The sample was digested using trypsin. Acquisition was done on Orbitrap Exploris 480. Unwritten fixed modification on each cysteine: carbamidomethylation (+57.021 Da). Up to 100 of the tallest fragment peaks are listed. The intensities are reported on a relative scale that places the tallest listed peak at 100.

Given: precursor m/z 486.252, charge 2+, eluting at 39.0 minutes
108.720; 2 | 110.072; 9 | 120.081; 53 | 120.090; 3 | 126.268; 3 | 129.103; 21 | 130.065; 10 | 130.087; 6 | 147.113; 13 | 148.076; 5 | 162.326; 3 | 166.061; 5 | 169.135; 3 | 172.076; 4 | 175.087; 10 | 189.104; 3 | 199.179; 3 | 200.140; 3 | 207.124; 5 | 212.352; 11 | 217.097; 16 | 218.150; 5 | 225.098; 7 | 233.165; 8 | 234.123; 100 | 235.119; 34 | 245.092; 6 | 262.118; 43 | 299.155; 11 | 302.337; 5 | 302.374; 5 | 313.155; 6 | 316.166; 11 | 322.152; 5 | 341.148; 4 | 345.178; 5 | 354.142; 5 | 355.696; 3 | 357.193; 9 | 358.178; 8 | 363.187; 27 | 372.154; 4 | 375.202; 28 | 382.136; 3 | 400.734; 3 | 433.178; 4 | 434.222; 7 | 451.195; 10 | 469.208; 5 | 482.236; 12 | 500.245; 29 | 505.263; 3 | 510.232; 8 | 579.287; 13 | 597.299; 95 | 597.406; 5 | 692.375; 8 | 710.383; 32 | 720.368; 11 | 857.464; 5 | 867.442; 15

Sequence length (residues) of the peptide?
8 residues long.

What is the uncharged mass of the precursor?
It is 970.489 Da, since (m/z − 1.00728) × 2 gives that value.

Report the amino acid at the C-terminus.
Lysine, symbol K.

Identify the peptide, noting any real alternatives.
NFLPHSEK
P(correct): 99%

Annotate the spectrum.
m/z 147.113: y1+
m/z 363.187: y3+
m/z 500.245: y4+
m/z 597.299: y5+
m/z 299.155: y5++
m/z 710.383: y6+
m/z 355.696: y6++
m/z 262.118: b2+
m/z 375.202: b3+
m/z 129.103: y1-H2O+
m/z 130.087: y1-NH3+
m/z 345.178: y3-H2O+
m/z 482.236: y4-H2O+
m/z 579.287: y5-H2O+
m/z 692.375: y6-H2O+
m/z 245.092: b2-NH3+
m/z 357.193: b3-H2O+
m/z 358.178: b3-NH3+
m/z 234.123: a2+
m/z 207.124: internal PH-CO
m/z 225.098: internal HS
m/z 235.119: internal PH
m/z 322.152: internal PHS
m/z 354.142: internal HSE
m/z 451.195: internal PHSE
m/z 110.072: imm(H)
m/z 120.081: imm(F)

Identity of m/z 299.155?
The ion at m/z 299.155 is y5++, corresponding to the last 5 residues (PHSEK), charge 2+.

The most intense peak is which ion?
m/z 234.123 is due to a2+, that is, the first 2 residues (NF), charge 1+, minus CO.